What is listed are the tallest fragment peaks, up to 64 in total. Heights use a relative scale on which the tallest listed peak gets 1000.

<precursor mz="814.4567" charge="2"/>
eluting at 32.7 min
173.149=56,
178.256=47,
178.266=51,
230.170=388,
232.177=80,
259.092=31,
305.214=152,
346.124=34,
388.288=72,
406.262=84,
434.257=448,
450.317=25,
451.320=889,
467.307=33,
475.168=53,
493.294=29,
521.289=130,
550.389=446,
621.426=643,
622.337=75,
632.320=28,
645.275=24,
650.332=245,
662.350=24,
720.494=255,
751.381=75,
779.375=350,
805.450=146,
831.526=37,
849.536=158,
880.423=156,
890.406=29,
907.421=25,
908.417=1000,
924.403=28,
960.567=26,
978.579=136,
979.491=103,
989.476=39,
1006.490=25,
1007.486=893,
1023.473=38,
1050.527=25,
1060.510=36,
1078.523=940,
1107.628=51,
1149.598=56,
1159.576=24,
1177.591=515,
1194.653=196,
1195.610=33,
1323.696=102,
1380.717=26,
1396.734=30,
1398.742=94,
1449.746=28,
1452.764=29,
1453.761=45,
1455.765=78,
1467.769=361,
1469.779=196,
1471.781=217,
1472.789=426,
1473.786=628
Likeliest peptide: [TMTpro]-ESEEEVAVK[TMTpro]
ID confidence: 99%
Calculated monoisotopic mass: 1626.8962 Da; Precursor mass error: +1.6 ppm; Intensity explained: 73%; Measured neutral mass: 1626.899 Da; Order taken from the database: none
Matched peaks:
internal-EE: 259.092
tag ion: 305.214
internal-SEE: 346.124
a1+: 406.262
b1+: 434.257
y1+: 451.320
internal-SEEE: 475.168
a2+: 493.294
b2+: 521.289
y2+: 550.389
y3+: 621.426
a3+: 622.337
b3-H2O+: 632.320
b3+: 650.332
y4+: 720.494
a4+: 751.381
b4+: 779.375
precursor-H2O++: 805.450
y5-H2O+: 831.526
y5+: 849.536
a5+: 880.423
b5-H2O+: 890.406
b5+: 908.417
y6-H2O+: 960.567
y6+: 978.579
a6+: 979.491
b6-H2O+: 989.476
b6+: 1007.486
a7+: 1050.527
b7-H2O+: 1060.510
b7+: 1078.523
y7+: 1107.628
a8+: 1149.598
b8-H2O+: 1159.576
b8+: 1177.591
y8+: 1194.653

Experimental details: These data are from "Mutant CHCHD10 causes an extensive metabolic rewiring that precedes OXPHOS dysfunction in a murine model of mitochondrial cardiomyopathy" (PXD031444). Organism(s): Mus musculus. Recorded for this sample: material: heart. Digestion was done with trypsin. Which instrument and fragmentation? Orbitrap Fusion Lumos and HCD.